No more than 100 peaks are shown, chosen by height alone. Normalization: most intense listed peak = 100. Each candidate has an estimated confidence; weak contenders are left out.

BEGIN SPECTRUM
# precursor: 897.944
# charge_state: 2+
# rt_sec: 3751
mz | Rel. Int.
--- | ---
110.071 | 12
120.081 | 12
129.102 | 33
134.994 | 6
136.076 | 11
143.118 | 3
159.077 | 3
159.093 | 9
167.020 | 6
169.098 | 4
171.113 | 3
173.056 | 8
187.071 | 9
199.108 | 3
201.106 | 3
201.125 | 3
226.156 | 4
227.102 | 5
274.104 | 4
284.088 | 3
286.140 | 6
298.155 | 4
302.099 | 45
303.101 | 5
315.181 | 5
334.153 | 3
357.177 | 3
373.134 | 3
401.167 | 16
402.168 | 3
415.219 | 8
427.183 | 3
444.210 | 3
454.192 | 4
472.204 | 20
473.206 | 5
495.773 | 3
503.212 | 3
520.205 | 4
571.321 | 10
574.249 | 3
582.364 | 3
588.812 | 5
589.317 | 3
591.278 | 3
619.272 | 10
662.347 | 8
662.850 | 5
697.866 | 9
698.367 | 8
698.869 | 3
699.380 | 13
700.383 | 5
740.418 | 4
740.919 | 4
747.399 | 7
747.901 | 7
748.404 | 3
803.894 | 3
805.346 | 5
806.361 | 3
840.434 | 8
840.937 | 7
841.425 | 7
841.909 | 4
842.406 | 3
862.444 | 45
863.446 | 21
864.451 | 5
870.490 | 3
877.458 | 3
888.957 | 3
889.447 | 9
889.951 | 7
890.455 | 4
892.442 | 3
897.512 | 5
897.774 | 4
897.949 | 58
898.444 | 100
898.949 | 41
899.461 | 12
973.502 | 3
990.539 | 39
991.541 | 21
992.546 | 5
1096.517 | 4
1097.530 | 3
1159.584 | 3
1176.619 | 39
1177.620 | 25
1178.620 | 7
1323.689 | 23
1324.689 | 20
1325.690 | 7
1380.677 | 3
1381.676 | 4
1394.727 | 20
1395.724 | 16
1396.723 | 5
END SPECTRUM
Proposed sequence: DGEVAFWKYQRPEGL
P(correct): 0.99
Mods: none
Elemental formula: C83H119N21O24
Monoisotopic mass: 1793.8737 Da
Intensity explained: 83%
Cleavages seen: 12 of 14
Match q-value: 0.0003
Taxon: Homo sapiens
Neutral mass: 1793.873 Da
Fragment annotation: 415.219 [y4], 571.321 [y5 +R], 699.380 [y6 +Q], 862.444 [y7 +Y], 990.539 [y8 +K], 495.773 [y8²⁺], 1176.619 [y9 +W], 588.812 [y9²⁺], 1323.689 [y10 +F], 662.347 [y10²⁺], 1394.727 [y11 +A], 697.866 [y11²⁺], 747.399 [y12²⁺ +V], 840.434 [y14²⁺ +GE], 173.056 [b2 +DG], 302.099 [b3 +E], 401.167 [b4 +V], 472.204 [b5 +A], 619.272 [b6 +F], 805.346 [b7 +W], 1096.517 [b9 +KY], 1380.677 [b11 +QR], 803.894 [b13²⁺ +PE], 171.113 [y2-H2O], 1159.584 [y9-NH3], 284.088 [b3-H2O], 454.192 [b5-H2O], 274.104 [a3], 444.210 [a5], 591.278 [a6], 897.949 [parent²⁺], 159.077 [internal GE-CO], 187.071 [internal GE], 199.108 [internal PE-CO], 227.102 [internal PE], 286.140 [internal GEV], 315.181 [internal WK], 334.153 [internal FW], 357.177 [internal GEVA], 120.081 [imm(F)], 136.076 [imm(Y)], 159.093 [imm(W)], 303.101 [b3+i], 402.168 [b4+i], 473.206 [b5+i], 589.317 [y9²⁺+i], 662.850 [y10²⁺+i], 698.367 [y11²⁺+i], 698.869 [y11²⁺+2i], 700.383 [y6+i], 747.901 [y12²⁺+i], 748.404 [y12²⁺+2i], 840.937 [y14²⁺+i], 863.446 [y7+i], 864.451 [y7+2i], 898.444 [parent²⁺+i], 898.949 [parent²⁺+2i], 991.541 [y8+i], 992.546 [y8+2i], 1097.530 [b9+i], 1177.620 [y9+i], 1178.620 [y9+2i], 1324.689 [y10+i], 1325.690 [y10+2i], 1381.676 [b11+i], 1395.724 [y11+i], 1396.723 [y11+2i]

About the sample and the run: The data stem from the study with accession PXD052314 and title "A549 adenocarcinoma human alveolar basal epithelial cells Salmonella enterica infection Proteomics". Organisms in this study: Escherichia coli and Homo sapiens. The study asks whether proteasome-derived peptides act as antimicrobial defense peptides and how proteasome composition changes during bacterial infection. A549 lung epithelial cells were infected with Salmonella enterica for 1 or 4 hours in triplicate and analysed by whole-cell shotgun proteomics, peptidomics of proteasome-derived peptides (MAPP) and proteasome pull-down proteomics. Sample conditions: strain: A549; material: cells. Enzyme: none (no digestion step). Instrument used: Orbitrap Exploris 480. Fragmentation used: HCD.